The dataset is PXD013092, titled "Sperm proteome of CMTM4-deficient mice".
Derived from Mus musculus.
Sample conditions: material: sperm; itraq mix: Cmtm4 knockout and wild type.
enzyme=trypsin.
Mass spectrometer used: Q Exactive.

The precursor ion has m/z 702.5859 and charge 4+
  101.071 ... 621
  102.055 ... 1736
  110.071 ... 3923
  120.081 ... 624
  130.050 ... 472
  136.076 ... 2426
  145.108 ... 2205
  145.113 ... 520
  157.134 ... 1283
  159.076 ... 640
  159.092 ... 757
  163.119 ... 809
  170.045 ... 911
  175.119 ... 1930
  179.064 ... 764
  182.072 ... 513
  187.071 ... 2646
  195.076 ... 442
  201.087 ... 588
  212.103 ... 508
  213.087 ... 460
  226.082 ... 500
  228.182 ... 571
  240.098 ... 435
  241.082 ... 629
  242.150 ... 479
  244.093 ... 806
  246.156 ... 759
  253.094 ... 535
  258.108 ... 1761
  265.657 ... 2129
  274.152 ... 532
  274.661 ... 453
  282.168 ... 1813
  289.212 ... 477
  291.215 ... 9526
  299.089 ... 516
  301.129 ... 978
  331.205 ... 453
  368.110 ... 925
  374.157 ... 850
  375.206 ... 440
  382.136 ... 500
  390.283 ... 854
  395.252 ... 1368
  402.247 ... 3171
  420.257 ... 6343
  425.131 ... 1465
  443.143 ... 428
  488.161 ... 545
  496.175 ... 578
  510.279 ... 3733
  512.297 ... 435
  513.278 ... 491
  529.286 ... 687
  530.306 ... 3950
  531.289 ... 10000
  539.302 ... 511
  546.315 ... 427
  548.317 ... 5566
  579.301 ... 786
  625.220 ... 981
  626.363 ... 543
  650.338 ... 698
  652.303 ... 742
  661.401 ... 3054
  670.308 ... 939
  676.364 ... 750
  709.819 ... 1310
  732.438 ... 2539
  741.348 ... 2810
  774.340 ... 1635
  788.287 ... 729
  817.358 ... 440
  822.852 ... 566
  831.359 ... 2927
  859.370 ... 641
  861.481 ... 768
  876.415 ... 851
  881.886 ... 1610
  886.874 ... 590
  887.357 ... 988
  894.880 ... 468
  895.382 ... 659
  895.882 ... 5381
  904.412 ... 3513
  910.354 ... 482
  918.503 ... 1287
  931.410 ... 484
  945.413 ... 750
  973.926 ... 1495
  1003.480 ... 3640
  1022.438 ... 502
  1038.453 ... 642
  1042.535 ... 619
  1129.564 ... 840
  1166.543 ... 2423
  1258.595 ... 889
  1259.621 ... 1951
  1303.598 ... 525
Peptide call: [iTRAQ4plex]-HIDC[Carbamidomethyl]AYVYHN[Deamidated]ENEVGEAIQEK[iTRAQ4plex]
Confidence: very strong, 99%
Other candidates: none
Modifications: an iTRAQ 4-plex tag on the N-terminus, carbamidomethylation on C4, deamidation on N10 and an iTRAQ 4-plex tag on K21
Molecular formula: C116[13C]6H183N31[15N]2O41S
Precursor mass error: +1.2 ppm
Share of listed intensity explained: 75%
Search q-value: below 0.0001
Protein: Aldo-keto reductase family 1 member B7 (Akr1b7, P21300)
Location: 42-62
Species: Mus musculus
Order taken from the database: none
Fragment assignments: 291.215 [y1]; 420.257 [y2]; 548.317 [y3]; 274.661 [y3²⁺]; 661.401 [y4]; 331.205 [y4²⁺]; 732.438 [y5]; 861.481 [y6]; 918.503 [y7]; 282.168 [b1]; 395.252 [b2]; 510.279 [b3]; 670.308 [b4]; 741.348 [b5]; 904.412 [b6]; 1003.480 [b7]; 1166.543 [b8]; 1303.598 [b9]; 652.303 [b9²⁺]; 709.819 [b10²⁺]; 774.340 [b11²⁺]; 831.359 [b12²⁺]; 895.882 [b13²⁺]; 945.413 [b14²⁺]; 973.926 [b15²⁺]; 1038.453 [b16²⁺]; 402.247 [y2-H2O]; 530.306 [y3-H2O]; 531.289 [y3-NH3]; 265.657 [y3-H2O²⁺]; 822.852 [b12-NH3²⁺]; 886.874 [b13-H2O²⁺]; 876.415 [a6]; 159.076 [internal GE-CO]; 187.071 [internal GE]; 201.087 [internal EA]; 226.082 [internal EN-H2O]; 240.098 [internal QE-H2O]; 242.150 [internal IQ]; 244.093 [internal EN]; 253.094 [internal HN[Deamidated]]; 258.108 [internal QE]; 301.129 [internal YH]; 382.136 [internal HN[Deamidated]E]; 488.161 [internal N[Deamidated]ENE]; 496.175 [internal HN[Deamidated]EN]; 101.071 [imm(Q)]; 102.055 [imm(E)]; 110.071 [imm(H)]; 136.076 [imm(Y)]; 145.108 [intact tag]